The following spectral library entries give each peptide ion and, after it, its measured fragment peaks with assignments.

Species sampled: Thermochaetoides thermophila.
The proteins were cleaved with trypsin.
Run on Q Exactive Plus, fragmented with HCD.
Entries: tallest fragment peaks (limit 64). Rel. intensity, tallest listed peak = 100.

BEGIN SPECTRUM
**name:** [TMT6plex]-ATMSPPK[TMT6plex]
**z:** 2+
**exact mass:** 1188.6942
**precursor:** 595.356
Ion m/z   Int. %    label
-----------------------------
570.381   100       y(3)
1035.583  91
620.327   73        b(4)
230.170   67        whole tag
1034.584  53
1032.574  48
657.413   45        y(4)
533.295   34        b(3)
376.275   33        y(1)
301.207   33        b(1)
889.502   31        y(6)
1061.620  28
402.254   27        b(2)
473.328   25        y(2)
248.181   23
960.537   22
788.458   19        y(5)
586.349   19        parent-18^2+
273.212   16        a(1)
1031.572  15
592.333   14        a(4)
573.341   13
173.464   12
744.411   11
110.071   10
843.476   9
416.263   9
602.315   9         b(4)-18
175.119   8
489.247   8
631.326   7
505.299   7         a(3)
1017.572  7
415.265   7
101.115   7
581.031   6
100.112   6
413.257   6
374.260   6         a(2)
581.364   5
458.283   5
832.445   5
358.229   5
580.352   5
589.690   5
173.149   5
562.803   5
345.196   5
557.349   4
450.954   4
515.284   4         b(3)-18
569.380   4
447.321   4
186.153   4
348.253   4
655.381   4
262.150   3
1060.617  3
716.379   3
552.373   3         y(3)-18
176.159   3
229.167   3
559.639   3
574.332   3
END SPECTRUM
Confidence: 99%

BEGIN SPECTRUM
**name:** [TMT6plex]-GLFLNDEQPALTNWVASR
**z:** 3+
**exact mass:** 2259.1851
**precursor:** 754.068
Ion m/z   Int. %    label
-----------------------------
1114.598  100       y(10)
547.343   74        b(3)
889.497   54        b(6)
660.427   52        b(4)
1018.541  43        b(7)
833.426   42        y(7)
946.509   28        y(8)
774.470   27        b(5)
1146.597  26        b(8)
400.275   21        b(2)
1017.546  21        y(9)
732.378   19        y(6)
169.097   18        internal PA
618.335   13        y(5)
333.187   12        y(3)
432.255   11        y(4)
141.102   10        internal PA-28
245.076   10        internal DE
230.077   9         internal ND
557.802   9         y(10)^2+
504.768   9
230.170   8         whole tag
1118.603  7         a(8)
120.080   7         immonium F
990.544   7         a(7)
175.119   7         y(1)
102.055   7         immonium E
1097.579  7         y(10)-17
519.349   6         a(3)
376.275   6
632.432   6         a(4)
248.180   6
445.252   6
282.181   6         internal PAL
262.150   6         y(2)
1035.565  6
612.827   6         y(11)-18^2+
1242.658  5         y(11)
240.097   5
1225.632  5         b(9)-18
372.280   5         a(2)
724.455   4
872.472   4         b(6)-17
173.465   4
359.119   4         internal NDE
343.160   4         internal LND
390.713   4
217.081   4         internal DE-28
326.133   4
365.216   4
110.071   4
1096.593  4         y(10)-18
287.191   3         b(1)
700.454   3
101.071   3         immonium Q
746.476   3         a(5)
159.091   3         immonium W
611.374   3
546.339   3
123.844   3
402.176   3         internal TNW
228.134   3         internal LN
683.350   3         internal PALTNW
554.303   3
END SPECTRUM
Confidence: 99%

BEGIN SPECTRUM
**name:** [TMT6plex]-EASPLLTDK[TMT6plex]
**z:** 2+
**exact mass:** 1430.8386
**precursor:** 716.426
Ion m/z   Int. %    label
-----------------------------
230.170   100       whole tag
376.275   91        y(1)
1277.729  83
517.280   55        b(3)
915.572   54        y(6)
1056.574  51        b(8)
248.180   49
1276.732  47
359.212   36        b(1)
1274.719  34
430.249   31        b(2)
173.471   30
1394.782  27
592.349   27        y(3)
997.042   26
727.420   24        b(5)
1073.637  24        y(8)
1002.603  20        y(7)
175.119   20
840.500   19        b(6)
996.549   19
705.429   17        y(4)
110.071   16
707.920   14        parent-18^2+ iso1
473.326   14
1202.688  13
331.217   12        a(1)
707.420   11        parent-18^2+
1259.713  11
173.461   10
694.415   10
618.348   10
802.469   10
491.301   10        y(2)
1274.564  9
692.392   9
699.420   8         a(5)
402.254   8         a(2)
136.075   8
489.286   8         a(3)
1273.718  8
710.731   8
711.069   7
988.535   7
173.149   7
812.506   7         a(6)
996.037   7
691.886   7
329.238   7
941.549   7         b(7)
702.410   6
186.152   6
1103.391  6
708.411   6
731.437   5
818.516   5         y(5)
764.432   5
345.195   5
701.426   5
211.143   5         internal PL
189.087   5
120.080   5
998.542   5
536.829   5
END SPECTRUM
Confidence: 99%

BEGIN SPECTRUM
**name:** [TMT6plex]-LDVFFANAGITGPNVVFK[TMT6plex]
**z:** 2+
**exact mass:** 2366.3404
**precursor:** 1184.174
Ion m/z   Int. %    label
-----------------------------
458.279   100       b(2)
704.420   71        b(4)
851.483   68        b(5)
523.343   67        y(2)
1090.642  65        y(8)
230.169   57        whole tag
989.594   55        y(7)
557.348   54        b(3)
922.522   49        b(6)
376.274   48        y(1)
1164.621  43        b(9)
173.464   43
1036.565  40        b(7)
1260.747  40        y(10)
622.411   38        y(3)
1107.604  34        b(8)
1175.662  34        parent-17^2+
932.571   28        y(6)
248.179   26
1277.707  24        b(10)
1445.831  23        y(12)
1516.861  22        y(13)
1023.542  18
823.489   18        a(5)
512.274   18
343.252   18        b(1)
529.355   18        a(3)
1331.781  16        y(11)
1378.752  15        b(11)
676.420   15        a(4)
315.258   14        a(1)
1084.618  14
1294.662  13
173.474   13
647.835   12
1663.934  12        y(14)
1582.868  12
183.148   11
1175.164  10        parent-18^2+
1581.854  10
704.879   10
721.477   9         y(4)
1203.729  9         y(9)
1008.569  9         a(7)
690.380   9
1435.767  8         b(12)
1931.083  8
1249.711  8         a(10)
211.143   7
873.971   7
385.254   7
1929.680  7
1162.158  7
131.630   6
877.480   6
554.304   6
1356.758  6
1930.033  6
272.122   6
1407.747  6
204.086   6
972.531   6
272.171   6
1370.982  6
END SPECTRUM
Confidence: 99%